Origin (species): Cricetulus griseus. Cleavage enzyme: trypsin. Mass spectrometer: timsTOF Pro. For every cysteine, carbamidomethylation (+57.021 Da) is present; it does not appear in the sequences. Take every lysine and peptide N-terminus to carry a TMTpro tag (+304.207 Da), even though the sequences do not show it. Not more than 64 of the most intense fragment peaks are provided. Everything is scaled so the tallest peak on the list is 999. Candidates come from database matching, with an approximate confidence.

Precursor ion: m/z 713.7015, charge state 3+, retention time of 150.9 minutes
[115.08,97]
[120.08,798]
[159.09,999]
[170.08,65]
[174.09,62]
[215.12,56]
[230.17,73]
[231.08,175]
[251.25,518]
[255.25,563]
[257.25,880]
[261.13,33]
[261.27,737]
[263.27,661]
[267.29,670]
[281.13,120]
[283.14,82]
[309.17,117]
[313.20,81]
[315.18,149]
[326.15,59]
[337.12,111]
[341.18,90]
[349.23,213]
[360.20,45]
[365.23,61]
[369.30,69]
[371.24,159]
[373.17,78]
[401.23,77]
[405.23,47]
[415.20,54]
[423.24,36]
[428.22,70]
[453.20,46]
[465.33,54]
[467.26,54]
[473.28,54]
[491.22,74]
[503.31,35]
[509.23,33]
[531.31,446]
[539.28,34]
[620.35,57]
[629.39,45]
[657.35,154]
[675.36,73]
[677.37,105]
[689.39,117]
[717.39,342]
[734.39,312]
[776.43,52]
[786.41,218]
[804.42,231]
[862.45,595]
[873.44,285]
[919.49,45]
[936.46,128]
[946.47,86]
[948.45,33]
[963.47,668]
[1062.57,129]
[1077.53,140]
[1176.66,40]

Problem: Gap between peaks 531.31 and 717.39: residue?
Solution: The spacing of 186.08 matches tryptophan (W), whose residue mass is 186.08.

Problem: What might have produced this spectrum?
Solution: PEWSCLVTGAGGFLGQR - 99%

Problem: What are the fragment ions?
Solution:
y4: 473.28
y5: 620.35
y6: 677.37
y7: 734.39
y9: 862.45
y11: 1062.57
b2: 531.31
b3: 717.39
b4: 804.42
b6: 1077.53
y10-NH3: 946.47
b4-H2O: 786.41
a2: 503.31
a3: 689.39
a4: 776.43
immonium F: 120.08
immonium W: 159.09

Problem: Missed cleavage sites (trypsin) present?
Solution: None.